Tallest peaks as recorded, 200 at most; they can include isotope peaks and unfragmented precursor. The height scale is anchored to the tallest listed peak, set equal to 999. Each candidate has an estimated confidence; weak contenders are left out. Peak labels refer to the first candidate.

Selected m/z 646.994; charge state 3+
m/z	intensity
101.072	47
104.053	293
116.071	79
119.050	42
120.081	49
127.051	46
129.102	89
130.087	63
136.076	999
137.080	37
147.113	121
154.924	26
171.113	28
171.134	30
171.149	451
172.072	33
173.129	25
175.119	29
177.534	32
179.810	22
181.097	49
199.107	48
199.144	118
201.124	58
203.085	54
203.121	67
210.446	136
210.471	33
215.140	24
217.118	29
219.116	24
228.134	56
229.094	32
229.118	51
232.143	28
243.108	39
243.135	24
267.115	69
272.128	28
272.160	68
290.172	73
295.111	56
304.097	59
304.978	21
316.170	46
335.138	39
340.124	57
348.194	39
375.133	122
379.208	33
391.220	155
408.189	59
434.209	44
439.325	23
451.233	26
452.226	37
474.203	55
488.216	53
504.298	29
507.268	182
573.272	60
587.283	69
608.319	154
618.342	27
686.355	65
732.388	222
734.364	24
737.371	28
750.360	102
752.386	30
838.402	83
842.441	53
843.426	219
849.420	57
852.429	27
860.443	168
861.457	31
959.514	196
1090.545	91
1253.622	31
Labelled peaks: y1 at 147.113, y2 at 290.172, y3 at 391.220, y4 at 504.298, y5 at 618.342, y6 at 732.388, y7 at 860.443, y8 at 959.514, y9 at 1090.545, y10 at 1253.622, b2 at 199.144, b6 at 573.272, b7 at 686.355, b8 at 849.420, y1-H2O at 129.102, y1-NH3 at 130.087, y2-H2O at 272.160, y7-H2O at 842.441, y7-NH3 at 843.426, a2 at 171.149, int. MA at 203.085, int. LT at 215.140, int. VQ at 228.134, int. NN at 229.094, int. QN at 243.108, int. YM-CO at 267.115, int. YM at 295.111, int. GDM at 304.097, int. MAL at 316.170, int. ALY at 348.194, int. GDMA at 375.133, imm Q at 101.072, imm M at 104.053, imm Y at 136.076, imm Y isotope at 137.080
Call: VVGDMALYMVQNNLTE(me)K - 0.90
Calculated mass: 1937.9591 Da
Precursor neutral mass: 1937.960 Da

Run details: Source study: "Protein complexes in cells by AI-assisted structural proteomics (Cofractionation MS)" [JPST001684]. Species: Bacillus subtilis subsp. subtilis str. 168. Recorded for this sample: strain: 168. Proteolytic enzyme: trypsin. The instrument used was Q Exactive.